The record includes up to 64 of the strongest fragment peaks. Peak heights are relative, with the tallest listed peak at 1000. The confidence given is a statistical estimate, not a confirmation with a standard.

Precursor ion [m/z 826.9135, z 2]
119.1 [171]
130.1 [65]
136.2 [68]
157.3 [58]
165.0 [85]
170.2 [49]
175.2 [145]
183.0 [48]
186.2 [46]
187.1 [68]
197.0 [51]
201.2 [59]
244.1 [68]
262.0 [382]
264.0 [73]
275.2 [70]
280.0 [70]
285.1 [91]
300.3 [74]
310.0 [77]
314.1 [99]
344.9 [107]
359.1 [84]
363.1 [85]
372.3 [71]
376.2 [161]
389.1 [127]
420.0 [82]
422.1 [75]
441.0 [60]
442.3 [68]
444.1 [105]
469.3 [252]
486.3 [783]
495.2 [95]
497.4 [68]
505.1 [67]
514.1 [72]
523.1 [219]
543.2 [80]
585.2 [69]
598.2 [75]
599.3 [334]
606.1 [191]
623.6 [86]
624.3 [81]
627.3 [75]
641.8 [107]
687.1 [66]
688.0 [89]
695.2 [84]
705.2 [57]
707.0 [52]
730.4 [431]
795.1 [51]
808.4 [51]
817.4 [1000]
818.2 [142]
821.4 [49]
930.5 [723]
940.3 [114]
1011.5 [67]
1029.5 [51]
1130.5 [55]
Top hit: TC[Carbamidomethyl]NM[Oxidation]TVLSMLPTLR
Assignment confidence: firm, 99%
Calculated monoisotopic mass: 1651.8096 Da; Explained intensity: 66%; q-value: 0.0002; Observed mass: 1651.812 Da; Stretches of unproven order: T1-C2, T12-L13
Labelled peaks:
m/z 175.2: y1
m/z 244.1: b2-H2O
m/z 262.0: b2
m/z 359.1: b3-NH3
m/z 372.3: y3-NH3
m/z 376.2: b3
m/z 389.1: y3
m/z 469.3: y4-NH3
m/z 486.3: y4
m/z 495.2: a4
m/z 505.1: b4-H2O
m/z 523.1: b4
m/z 599.3: y5
m/z 606.1: b5-H2O
m/z 624.3: b5
m/z 695.2: a6
m/z 705.2: b6-H2O
m/z 730.4: y6
m/z 808.4: a7
m/z 817.4: y7
m/z 818.2: y7 iso1
m/z 930.5: y8
m/z 1011.5: y9-H2O
m/z 1029.5: y9
m/z 1130.5: y10

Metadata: Digestion was done with trypsin. The mass spectrometer used for acquisition was Orbitrap Fusion Lumos. Low-resolution MS/MS; allow 0.5 m/z on fragment masses.